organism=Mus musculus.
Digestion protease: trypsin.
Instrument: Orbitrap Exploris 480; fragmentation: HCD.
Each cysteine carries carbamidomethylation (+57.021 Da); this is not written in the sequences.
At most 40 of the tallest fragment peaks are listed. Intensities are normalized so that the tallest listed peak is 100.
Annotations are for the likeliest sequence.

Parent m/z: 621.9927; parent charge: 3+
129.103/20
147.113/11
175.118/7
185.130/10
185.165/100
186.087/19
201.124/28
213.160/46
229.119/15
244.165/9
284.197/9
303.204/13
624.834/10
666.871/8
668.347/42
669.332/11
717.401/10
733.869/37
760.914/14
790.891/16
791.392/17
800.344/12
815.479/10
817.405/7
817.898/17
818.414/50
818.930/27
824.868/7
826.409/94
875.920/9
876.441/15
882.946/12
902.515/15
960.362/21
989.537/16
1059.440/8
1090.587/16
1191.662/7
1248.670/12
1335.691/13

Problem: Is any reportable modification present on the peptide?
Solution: No modification to report.

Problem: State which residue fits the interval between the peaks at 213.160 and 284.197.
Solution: The gap is 71.037, which matches alanine (A), residue mass 71.037.

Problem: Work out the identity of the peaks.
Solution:
  147.113 y1 +K
  244.165 y2 +P
  815.479 y7
  902.515 y8 +S
  989.537 y9 +S
  1090.587 y10 +T
  1248.670 y12 +GT
  624.834 y12^2+
  1335.691 y13 +S
  668.347 y13^2+
  733.869 y14^2+ +M
  790.891 y15^2+ +N
  826.409 y16^2+ +A
  213.160 b2 +LV
  284.197 b3 +A
  129.103 y1-H2O
  817.405 y16-H2O^2+
  817.898 y16-NH3^2+
  185.165 a2
  186.087 internal AN
  201.124 internal SL
  791.392 y15^2+ M+1

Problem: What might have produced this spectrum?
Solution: LVANMSGTTSSSSLQRPK
Est. probability: 0.99